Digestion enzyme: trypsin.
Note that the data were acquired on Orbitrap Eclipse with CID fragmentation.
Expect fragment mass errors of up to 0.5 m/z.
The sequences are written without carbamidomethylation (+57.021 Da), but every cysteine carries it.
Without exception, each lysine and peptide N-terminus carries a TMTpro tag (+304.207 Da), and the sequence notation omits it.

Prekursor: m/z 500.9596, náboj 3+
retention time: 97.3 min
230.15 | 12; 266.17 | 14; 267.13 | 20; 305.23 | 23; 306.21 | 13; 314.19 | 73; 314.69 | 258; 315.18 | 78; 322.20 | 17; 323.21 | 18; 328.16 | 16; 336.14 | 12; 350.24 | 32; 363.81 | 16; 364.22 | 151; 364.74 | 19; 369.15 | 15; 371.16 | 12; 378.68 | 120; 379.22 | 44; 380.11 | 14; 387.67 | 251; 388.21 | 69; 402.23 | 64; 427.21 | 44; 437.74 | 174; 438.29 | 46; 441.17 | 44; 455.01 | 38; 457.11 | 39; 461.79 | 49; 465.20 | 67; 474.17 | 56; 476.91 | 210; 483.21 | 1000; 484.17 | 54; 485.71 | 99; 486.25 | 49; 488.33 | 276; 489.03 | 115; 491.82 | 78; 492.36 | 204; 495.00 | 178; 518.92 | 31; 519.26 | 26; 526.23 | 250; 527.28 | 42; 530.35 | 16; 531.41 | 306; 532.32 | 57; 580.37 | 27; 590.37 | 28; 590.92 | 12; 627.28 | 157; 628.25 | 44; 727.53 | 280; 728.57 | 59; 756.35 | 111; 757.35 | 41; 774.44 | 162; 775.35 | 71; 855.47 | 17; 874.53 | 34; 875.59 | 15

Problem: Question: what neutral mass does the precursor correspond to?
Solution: 1499.857 Da, found by subtracting 1.00728 from the m/z and multiplying the difference by 3.

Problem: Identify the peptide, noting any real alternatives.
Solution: {"LLPVFTGM[+15.9949]FR": "98%"}

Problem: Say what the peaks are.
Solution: 531.41 is b2, 727.53 is b4, 488.33 is b6²⁺, 387.67 is y6²⁺, 526.23 is y4, 476.91 is y8-H2O²⁺, 495.00 is prec-H2O³⁺, 774.44 is y6, 627.28 is y5, 378.68 is y6-H2O²⁺, 756.35 is y6-H2O, 485.71 is y8²⁺, 314.19 is y5²⁺, 775.35 is y6+i, 728.57 is b4+i, 532.32 is b2+i, 628.25 is y5+i, 527.28 is y4+i, 874.53 is b5, 590.37 is b8²⁺, 875.59 is b5+i

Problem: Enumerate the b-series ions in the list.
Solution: b2, b4, b5, b6 and b8.

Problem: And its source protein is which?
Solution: 4-hydroxy-tetrahydrodipicolinate synthase (dapA, A0A291QGG1), residues 243 to 252.

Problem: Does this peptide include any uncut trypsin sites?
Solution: None.